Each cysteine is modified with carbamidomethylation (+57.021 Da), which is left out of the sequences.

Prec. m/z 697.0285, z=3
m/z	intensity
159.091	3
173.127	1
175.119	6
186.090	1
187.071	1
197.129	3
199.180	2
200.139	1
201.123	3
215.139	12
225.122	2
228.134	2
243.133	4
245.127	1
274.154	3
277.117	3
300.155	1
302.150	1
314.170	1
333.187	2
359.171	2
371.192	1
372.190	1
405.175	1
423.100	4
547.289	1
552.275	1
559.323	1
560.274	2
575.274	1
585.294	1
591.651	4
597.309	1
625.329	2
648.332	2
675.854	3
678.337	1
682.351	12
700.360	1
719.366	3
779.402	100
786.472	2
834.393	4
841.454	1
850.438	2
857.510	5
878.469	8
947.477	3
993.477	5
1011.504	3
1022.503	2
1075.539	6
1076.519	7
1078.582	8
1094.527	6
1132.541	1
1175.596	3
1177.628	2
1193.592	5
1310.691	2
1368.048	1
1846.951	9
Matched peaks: y1 at 175.119; y5 at 625.329; y6 at 682.351; y7 at 779.402; y8 at 878.469; y10 at 1078.582; y15^2 at 850.438; y16 at 1846.951; b2 at 243.133; b8 at 1011.504; b11 at 1310.691; y2-NH3 at 245.127; b2-H2O at 225.122; b3-H2O at 372.190; b8-H2O at 993.477; b9-H2O at 1094.527; b10-H2O at 1193.592; b10-H2O^2 at 597.309; a2 at 215.139; int VT-CO at 173.127; int VP at 197.129; int VT at 201.123; int FE at 277.117; int FEQ at 405.175
Likeliest peptide: ELFEQQHVTVVPGSYLSR
Conf.: probable
Calculated mass: 2088.0640 Da
Precursor error: -0.2 ppm
Explained intensity: 70%
Backbone bonds with an ion: 8 of 17
Measured neutral mass: 2088.064 Da

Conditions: Sample species: Pseudomonas aeruginosa BWHPSA046. Target proteins of the cyclophostin/cyclipostin analog inhibitor probe CyC32yne were captured from a total lysate of Pseudomonas aeruginosa PAO1 by click-chemistry activity-based protein profiling. Probe-treated lysate was compared with a DMSO control lysate by label-free proteomics. Lysate (1 mg/mL) incubated with CyC32yne 200 µM or DMSO overnight; click reaction with desthiobiotin-PEG3-azide; acetone precipitation; streptavidin enrichment; in-gel trypsin digestion; nanoLC-MS/MS on Q Exactive Plus (HCD). The sample: strain: PAO1; material: total cell lysate; extract: streptavidin enrichment of desthiobiotin-clicked proteins. Proteolysis was carried out with trypsin. Mass spectrometer: Q Exactive Plus. Multiply charged fragments may be listed at their singly charged m/z, since the data were charge-deconvoluted.